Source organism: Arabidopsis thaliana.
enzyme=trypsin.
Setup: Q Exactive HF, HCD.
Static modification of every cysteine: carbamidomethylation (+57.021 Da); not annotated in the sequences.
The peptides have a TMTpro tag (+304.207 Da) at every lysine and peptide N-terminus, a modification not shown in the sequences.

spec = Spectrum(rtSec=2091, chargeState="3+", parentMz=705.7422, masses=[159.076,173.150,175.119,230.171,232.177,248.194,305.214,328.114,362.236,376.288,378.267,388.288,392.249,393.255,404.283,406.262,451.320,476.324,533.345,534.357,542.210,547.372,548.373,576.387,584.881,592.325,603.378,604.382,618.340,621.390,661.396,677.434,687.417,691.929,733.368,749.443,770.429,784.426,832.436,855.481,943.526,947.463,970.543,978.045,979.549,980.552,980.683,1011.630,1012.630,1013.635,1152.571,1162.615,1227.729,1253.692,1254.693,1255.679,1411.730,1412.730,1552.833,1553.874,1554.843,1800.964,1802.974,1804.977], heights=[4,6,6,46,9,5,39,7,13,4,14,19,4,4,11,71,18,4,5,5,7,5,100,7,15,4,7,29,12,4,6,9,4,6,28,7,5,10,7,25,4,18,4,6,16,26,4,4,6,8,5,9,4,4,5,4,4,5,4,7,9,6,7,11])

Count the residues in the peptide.
Length: 11 residues.

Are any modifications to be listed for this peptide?
Modifications to report: none.

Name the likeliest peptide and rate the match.
TPDDVDTSKPK
Conf.: very strong, 99%

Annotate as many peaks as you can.
451.320 -> y1; 548.373 -> y2; 980.683 -> y3; 534.357 -> y4 2+; 584.881 -> y5 2+; 691.929 -> y7 2+; 749.443 -> y8 2+; 855.481 -> y10 2+; 406.262 -> b1; 618.340 -> b3; 733.368 -> b4; 832.436 -> b5; 947.463 -> b6; 784.426 -> b9 2+; 378.267 -> a1; 328.114 -> internal PDD; 542.210 -> internal PDDVD; 603.378 -> internal TSK-H2O; 621.390 -> internal TSK; 305.214 -> cleaved tag

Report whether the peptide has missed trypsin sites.
Missed sites: 0.